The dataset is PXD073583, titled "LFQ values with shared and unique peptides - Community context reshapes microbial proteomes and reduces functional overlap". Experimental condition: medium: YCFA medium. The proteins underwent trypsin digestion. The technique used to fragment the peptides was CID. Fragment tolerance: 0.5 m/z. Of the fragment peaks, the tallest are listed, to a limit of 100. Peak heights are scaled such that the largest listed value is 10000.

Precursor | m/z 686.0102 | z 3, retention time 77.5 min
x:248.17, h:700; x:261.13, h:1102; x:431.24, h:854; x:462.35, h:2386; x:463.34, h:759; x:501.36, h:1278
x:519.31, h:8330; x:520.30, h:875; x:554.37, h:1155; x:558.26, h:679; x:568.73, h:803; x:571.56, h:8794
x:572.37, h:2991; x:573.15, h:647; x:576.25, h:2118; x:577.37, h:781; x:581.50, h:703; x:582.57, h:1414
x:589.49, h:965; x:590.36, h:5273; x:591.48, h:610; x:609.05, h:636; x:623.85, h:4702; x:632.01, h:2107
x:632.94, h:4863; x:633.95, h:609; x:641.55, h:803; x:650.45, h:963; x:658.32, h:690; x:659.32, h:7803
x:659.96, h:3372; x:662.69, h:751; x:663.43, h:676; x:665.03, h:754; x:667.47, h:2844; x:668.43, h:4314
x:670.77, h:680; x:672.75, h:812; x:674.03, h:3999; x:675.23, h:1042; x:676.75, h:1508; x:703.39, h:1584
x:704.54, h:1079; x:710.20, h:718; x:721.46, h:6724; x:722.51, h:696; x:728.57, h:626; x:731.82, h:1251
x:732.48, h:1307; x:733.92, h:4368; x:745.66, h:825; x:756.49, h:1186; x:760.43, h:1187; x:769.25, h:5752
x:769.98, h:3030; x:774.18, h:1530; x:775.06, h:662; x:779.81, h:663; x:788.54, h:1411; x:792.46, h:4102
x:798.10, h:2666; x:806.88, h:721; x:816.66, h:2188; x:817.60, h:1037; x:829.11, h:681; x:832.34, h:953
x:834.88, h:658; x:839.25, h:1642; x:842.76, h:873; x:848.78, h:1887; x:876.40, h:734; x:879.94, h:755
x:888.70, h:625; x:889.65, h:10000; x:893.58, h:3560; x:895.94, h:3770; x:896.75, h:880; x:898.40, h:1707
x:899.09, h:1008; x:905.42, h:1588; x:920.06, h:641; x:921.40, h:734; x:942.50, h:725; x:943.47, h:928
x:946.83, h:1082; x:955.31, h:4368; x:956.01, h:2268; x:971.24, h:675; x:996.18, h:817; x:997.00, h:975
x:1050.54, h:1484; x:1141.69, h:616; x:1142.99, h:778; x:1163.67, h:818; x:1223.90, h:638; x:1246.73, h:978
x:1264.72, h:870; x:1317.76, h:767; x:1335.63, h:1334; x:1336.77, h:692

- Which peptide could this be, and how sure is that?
  FIDSLSEEELTAMAGTLTK
Est. probability: 99%
Alternative assignments: none

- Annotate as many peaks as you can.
  y5: 519.31
b12-H2O^2: 659.32
y7: 721.46
b14^2: 769.25
y6: 590.36
b11^2 or y12^2: 632.94
b11-H2O^2 or y12-H2O^2: 623.85
b13^2: 733.92
y18^2 or b18^2: 955.31
b12^2: 668.43
y8 or b7: 792.46
b17-H2O^2: 895.94
y9: 893.58
b15^2: 798.10
y4: 462.35
b5: 576.25
b16^2: 848.78
y17^2: 898.40
y7-H2O: 703.39
b9: 1050.54
b10^2: 582.57
y15-H2O^2: 788.54
b12: 1335.63
y5-H2O: 501.36
b14-H2O^2: 760.43
b2: 261.13
y5+i: 520.30
y12 or b11: 1264.72
b10: 1163.67
b5+i: 577.37
b12-H2O: 1317.76
b8: 921.40
y2: 248.17
y7+i: 722.51
b12+i: 1336.77
b5-H2O: 558.26
b6: 663.43
y6+i: 591.48

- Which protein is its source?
  Leucyl aminopeptidase (Aminopeptidase T) (SAMN02745229_00281, A0A1M5QEV9, Butyrivibrio fibrisolvens), residues 209 to 227.

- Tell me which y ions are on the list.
  y2, y4, y5, y6, y7, y9 and y17.